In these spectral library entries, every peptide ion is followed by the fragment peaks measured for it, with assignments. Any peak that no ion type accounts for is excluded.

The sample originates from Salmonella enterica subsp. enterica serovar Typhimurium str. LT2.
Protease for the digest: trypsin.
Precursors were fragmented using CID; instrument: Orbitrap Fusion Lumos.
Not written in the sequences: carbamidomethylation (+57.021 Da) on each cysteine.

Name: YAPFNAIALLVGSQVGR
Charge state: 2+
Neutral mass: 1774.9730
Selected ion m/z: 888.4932
#m/z|norm. int.|Ion
331.21|0.10|y(3)
459.27|0.07|y(4)
546.30|0.47|y(5)
603.32|1.00|y(6)
664.31|0.11|b(6)
702.39|0.59|y(7)
762.94|0.11|y(15)-17^2
771.44|0.78|y(15)^2
777.39|0.21|b(7)
815.47|0.34|y(8)
831.40|0.06|b(8)-17
848.43|0.13|b(8)
928.56|0.28|y(9)
944.48|0.09|b(9)-17
961.51|0.21|b(9)
999.60|0.44|y(10)
1074.60|0.25|b(10)
1112.68|0.20|y(11)
1173.67|0.44|b(11)
1183.72|0.08|y(12)
1230.69|0.34|b(12)
1297.76|0.07|y(13)
1445.78|0.14|b(14)
1544.85|0.19|b(15)
Reliability: 99%

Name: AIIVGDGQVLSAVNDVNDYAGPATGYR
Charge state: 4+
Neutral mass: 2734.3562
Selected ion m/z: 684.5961
#m/z|norm. int.|Ion
298.21|0.13|b(3)
332.67|0.42|y(6)^2
361.19|0.41|y(7)^2
395.20|0.35|y(3)
396.70|0.11|y(8)^2
397.28|0.18|b(4)
496.25|0.17|y(4)
567.29|0.13|y(5)
592.77|0.11|y(11)^2
642.30|0.09|y(12)^2
642.81|0.12|y(12)^2 iso1
664.34|0.47|y(6)
699.82|0.10|y(13)^2
703.35|0.09|y(7)-18
721.36|1.00|y(7)
756.84|0.57|y(14)^2
792.40|0.52|y(8)
806.37|0.37|y(15)^2
806.87|0.43|y(15)^2 iso1
853.48|0.24|b(9)
876.40|0.08|y(17)-18^2
885.41|0.23|y(17)^2
966.56|0.21|b(10)
1124.63|0.18|b(12)
Reliability: 99%

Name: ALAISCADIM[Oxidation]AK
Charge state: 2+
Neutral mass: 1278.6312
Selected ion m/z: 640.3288
#m/z|norm. int.|Ion
218.15|0.02|y(2)
256.17|0.14|b(3)
272.16|0.01|int. AIS
341.25|0.11|a(4)
365.19|0.14|y(3)
369.25|0.14|b(4)
428.29|0.02|a(5)
438.27|0.02|b(5)-18
456.20|0.04|y(8)^2
456.28|0.07|b(5)
478.27|0.07|y(4)
512.74|0.10|y(9)^2
539.26|0.02|y(10)-18^2
548.26|0.28|y(10)^2
593.30|0.13|y(5)
598.30|0.02|b(6)-18
604.80|0.02|y(11)^2
608.32|0.03|precursor-64^2
616.31|0.05|b(6)
631.32|0.08|precursor-18^2
664.33|0.15|y(6)
669.34|0.01|b(7)-18
687.35|0.06|b(7)
784.37|0.01|b(8)-18
802.38|0.07|b(8)
824.36|0.29|y(7)
893.39|0.03|y(8)-18
897.45|0.01|b(9)-18
911.40|1.00|y(8)
915.46|0.12|b(9)
1024.48|0.21|y(9)
1062.50|0.07|b(10)
1095.52|0.14|y(10)
1133.53|0.06|b(11)
Reliability: 90%

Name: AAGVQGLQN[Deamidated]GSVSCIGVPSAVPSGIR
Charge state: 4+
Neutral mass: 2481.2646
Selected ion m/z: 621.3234
#m/z|norm. int.|Ion
265.16|0.23|y(5)^2
299.17|0.04|b(4)
355.20|0.05|int. VPSA
427.23|0.09|b(5)
432.26|0.04|y(4)
433.25|0.06|y(9)-18^2
442.25|1.00|y(9)^2
491.79|0.04|y(10)^2
520.30|0.12|y(11)^2
529.31|0.83|y(5)
576.84|0.08|y(12)^2
597.34|0.09|b(7)
628.38|0.07|y(6)
656.86|0.09|y(13)^2
691.37|0.07|y(14)-18^2
700.37|0.29|y(14)^2
725.39|0.13|b(8)
749.91|0.03|y(15)^2
865.49|0.04|y(9)-18
879.45|0.03|y(18)^2
883.50|0.32|y(9)
897.44|0.04|b(10)
966.46|0.04|b(11)-18
984.47|0.03|b(11)
1083.54|0.10|b(12)
1599.78|0.04|b(17)
Reliability: 95%

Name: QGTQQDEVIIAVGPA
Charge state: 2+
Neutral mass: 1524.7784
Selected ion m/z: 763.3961
#m/z|norm. int.|Ion
244.13|0.27|y(3)
343.20|0.11|y(4)
414.24|0.36|y(5)
527.32|0.15|y(6)
640.40|0.10|y(7)
739.47|0.02|y(8)
754.39|0.03|precursor-18^2
787.32|0.02|b(7)
886.39|0.11|b(8)
999.47|0.17|b(9)
1094.55|0.01|b(10)-18
1112.56|0.66|b(10)
1183.59|0.29|b(11)
1265.64|0.02|b(12)-17
1282.66|1.00|b(12)
1339.69|0.60|b(13)
Reliability: 99%

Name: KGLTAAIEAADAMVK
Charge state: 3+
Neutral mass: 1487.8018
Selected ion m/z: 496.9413
#m/z|norm. int.|Ion
246.18|0.13|y(2)
353.18|0.39|y(7)^2
392.73|0.69|b(8)^2
417.70|0.29|y(8)^2
428.25|1.00|b(9)^2
448.26|0.14|y(4)
463.77|0.40|b(10)^2
521.28|0.15|b(11)^2
542.33|0.42|b(6)
556.80|0.20|b(12)^2
563.29|0.41|y(5)
622.32|0.22|b(13)^2
634.32|0.80|y(6)
655.41|0.35|b(7)
671.85|0.66|b(14)^2
705.36|0.57|y(7)
784.46|0.44|b(8)
834.40|0.22|y(8)
Reliability: 99%